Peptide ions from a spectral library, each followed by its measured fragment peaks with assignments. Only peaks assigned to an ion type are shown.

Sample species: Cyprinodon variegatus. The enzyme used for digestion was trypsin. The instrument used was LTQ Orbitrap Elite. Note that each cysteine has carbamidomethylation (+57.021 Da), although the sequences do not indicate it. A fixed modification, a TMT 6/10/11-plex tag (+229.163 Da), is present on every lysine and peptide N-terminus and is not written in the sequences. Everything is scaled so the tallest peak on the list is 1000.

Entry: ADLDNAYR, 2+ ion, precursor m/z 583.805
BEGIN PEAKS
> [112.087:112] [Imm-R-NH3]
> [136.076:448] [Imm-Y]
> [158.093:304] [y1-NH3]
> [175.119:1000] [y1]
> [230.170:982] [tag ion]
> [321.156:111] [y2-NH3]
> [338.183:69] [y2]
> [416.235:249] [b2]
> [506.236:71] [y4-NH3]
> [523.263:473] [y4]
> [529.317:149] [b3]
> [644.346:578] [b4]
> [730.392:79] [a5]
> [751.378:461] [y6]
> [758.389:410] [b5]
> [829.420:70] [b6]
END PEAKS
Match confidence: 0.99

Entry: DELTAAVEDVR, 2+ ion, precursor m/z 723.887
BEGIN PEAKS
> [175.119:277] [y1]
> [230.171:330] [tag ion]
> [274.187:1000] [y2]
> [345.198:97] [b1]
> [446.244:135] [a2]
> [474.241:126] [b2]
> [559.325:173] [a3]
> [688.367:204] [b4]
> [759.406:240] [b5]
> [830.441:263] [b6]
> [973.518:120] [y9]
END PEAKS
Match confidence: 0.99